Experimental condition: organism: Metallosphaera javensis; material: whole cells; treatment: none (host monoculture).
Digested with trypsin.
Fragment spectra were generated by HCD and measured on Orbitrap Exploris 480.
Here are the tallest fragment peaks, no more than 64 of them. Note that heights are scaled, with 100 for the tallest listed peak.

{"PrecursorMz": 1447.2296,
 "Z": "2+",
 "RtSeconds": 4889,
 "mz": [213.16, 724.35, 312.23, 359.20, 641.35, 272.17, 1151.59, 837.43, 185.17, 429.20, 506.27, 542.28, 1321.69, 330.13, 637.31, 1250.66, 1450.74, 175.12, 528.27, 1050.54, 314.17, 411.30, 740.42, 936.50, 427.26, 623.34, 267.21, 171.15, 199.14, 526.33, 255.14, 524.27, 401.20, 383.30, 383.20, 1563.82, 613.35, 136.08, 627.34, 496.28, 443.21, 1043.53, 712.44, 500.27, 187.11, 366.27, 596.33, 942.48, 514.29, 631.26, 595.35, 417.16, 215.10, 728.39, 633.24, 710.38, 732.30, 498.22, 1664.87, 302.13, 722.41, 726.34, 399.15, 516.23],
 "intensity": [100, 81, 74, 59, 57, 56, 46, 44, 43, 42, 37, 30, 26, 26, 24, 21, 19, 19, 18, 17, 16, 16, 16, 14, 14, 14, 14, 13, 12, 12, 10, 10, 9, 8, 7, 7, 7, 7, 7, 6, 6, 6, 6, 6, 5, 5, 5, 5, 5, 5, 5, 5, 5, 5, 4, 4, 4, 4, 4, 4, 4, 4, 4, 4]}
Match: VLVVDDVSDTGETLEAVTNVISMFSPR (prob. 99%)
Precursor error: +0.7 ppm | Backbone bonds with an ion: 23 of 26 | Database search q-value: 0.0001 | Residues the ladder does not order: V1-L2, S8-D9, G11-E12
Fragment ions: 175.12 y1, 272.17 y2, 359.20 y3, 506.27 y4, 637.31 y5, 724.35 y6, 837.43 y7, 936.50 y8, 1050.54 y9, 1151.59 y10, 1250.66 y11, 1321.69 y12, 1450.74 y13, 1563.82 y14, 1664.87 y15, 213.16 b2, 312.23 b3, 411.30 b4, 526.33 b5, 641.35 b6, 740.42 b7, 942.48 b9, 1043.53 b10, 255.14 y2-NH3, 623.34 b6-H2O, 722.41 b7-H2O, 185.17 a2, 383.30 a4, 613.35 a6, 171.15 internal VV-CO, 187.11 internal VS, 199.14 internal VV, 215.10 internal VD, 302.13 internal DVS, 314.17 internal VVD, 330.13 internal VDD, 401.20 internal GETL, 417.16 internal DDVS, 427.26 internal LVVD, 429.20 internal VVDD